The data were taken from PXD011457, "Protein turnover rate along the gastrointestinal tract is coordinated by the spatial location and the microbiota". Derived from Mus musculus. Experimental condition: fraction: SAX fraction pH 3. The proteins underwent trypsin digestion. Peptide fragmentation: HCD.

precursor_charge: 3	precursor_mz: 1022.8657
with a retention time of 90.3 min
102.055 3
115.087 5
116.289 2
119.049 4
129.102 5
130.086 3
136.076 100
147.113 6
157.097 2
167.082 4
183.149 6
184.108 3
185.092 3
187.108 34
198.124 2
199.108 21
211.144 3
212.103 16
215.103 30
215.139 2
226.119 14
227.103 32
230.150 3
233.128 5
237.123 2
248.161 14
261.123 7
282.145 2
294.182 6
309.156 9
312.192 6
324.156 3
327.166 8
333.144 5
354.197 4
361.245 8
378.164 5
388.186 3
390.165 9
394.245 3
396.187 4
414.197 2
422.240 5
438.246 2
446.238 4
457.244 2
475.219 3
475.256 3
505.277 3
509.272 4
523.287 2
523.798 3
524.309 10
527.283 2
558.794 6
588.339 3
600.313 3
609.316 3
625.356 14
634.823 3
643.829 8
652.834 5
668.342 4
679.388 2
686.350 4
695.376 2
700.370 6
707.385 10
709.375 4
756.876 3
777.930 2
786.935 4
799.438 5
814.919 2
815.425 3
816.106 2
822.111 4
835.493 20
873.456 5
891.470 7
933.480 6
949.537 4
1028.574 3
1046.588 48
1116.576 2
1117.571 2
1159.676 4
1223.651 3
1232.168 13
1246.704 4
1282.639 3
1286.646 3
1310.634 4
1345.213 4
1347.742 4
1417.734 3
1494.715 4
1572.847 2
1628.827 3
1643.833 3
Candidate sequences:
1. DVYPEPPSRTPAPSPQTSLPNPITYLTK (prob. 99%)
Theoretical neutral mass: 3065.5710 Da
Bonds covered: 17 of 27
Order not fixed by the main ion series: D1-V2, P6-A12, P13-S14, P15-Q16, P22-I23
Annotation: 136.076 (imm Y), 1046.588 (y9), 187.108 (a2), 227.103 (internal PE), 215.103 (b2), 199.108 (internal TP), 835.493 (y7), 212.103 (internal PN), 226.119 (internal PQ), 248.161 (y2), 625.356 (y5), 1232.168 (y23++), 524.309 (y4), 390.165 (internal YPE), 309.156 (internal PNP), 361.245 (y3), 327.166 (internal PQT), 261.123 (internal YP), 294.182 (internal PIT-H2O), 147.113 (y1), 183.149 (internal LP-CO), 312.192 (internal PIT), 422.240 (internal LPNP), 378.164 (b3), 129.102 (y1-H2O), 233.128 (internal YP-CO), 686.350 (internal PNPITY), 1345.213 (y25++), 786.935 (y14++), 1159.676 (y10), 1246.704 (y11), 949.537 (y8), 167.082 (internal PS-H2O), 1347.742 (y12), 1310.634 (b12), 1494.715 (b14), 1223.651 (y23-NH3++), 588.339 (internal PITYL), 1417.734 (y26-H2O++), 475.256 (internal PITY), 130.086 (y1-NH3), 475.219 (b4), 324.156 (internal PEP), 1282.639 (a12), 230.150 (y2-H2O), 523.798 (y9++), 102.055 (imm E), 184.108 (internal PN-CO), 185.092 (internal PS), 211.144 (internal LP), 1028.574 (y9-H2O), 157.097 (internal PS-CO), 438.246 (internal PPSR), 523.287 (internal PNPIT), 198.124 (internal PQ-CO), 215.139 (internal IT), 282.145 (internal PPS), 414.197 (internal SPQT), 777.930 (y14-H2O++), 527.283 (internal PQTSL)